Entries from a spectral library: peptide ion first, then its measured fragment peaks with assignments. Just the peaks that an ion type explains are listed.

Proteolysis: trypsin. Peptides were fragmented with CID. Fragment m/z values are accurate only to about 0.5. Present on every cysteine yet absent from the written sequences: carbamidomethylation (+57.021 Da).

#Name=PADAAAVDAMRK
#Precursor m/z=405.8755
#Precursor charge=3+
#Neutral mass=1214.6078
m/z RelativeIntensity assignment
141.10 0.063 a2
147.11 0.048 y1
169.10 0.078 b2
253.28 0.326 y4++
284.28 0.082 b3
408.28 0.072 b5-H2O
426.30 0.103 b5
427.21 0.033 b5 isotope
431.45 0.092 y8++
434.33 0.191 y3
435.37 0.042 y3 isotope
466.92 0.240 y9++
497.25 0.527 b6
498.26 0.115 b6 isotope
505.34 0.294 y4
524.42 1.000 y10++
535.42 0.084 b11++
559.71 0.852 y11++
596.26 0.036 b7
620.33 0.655 y5
621.32 0.213 y5 isotope
711.38 0.098 b8
719.42 0.108 y6
790.53 0.046 y7
//
P(correct): 0.99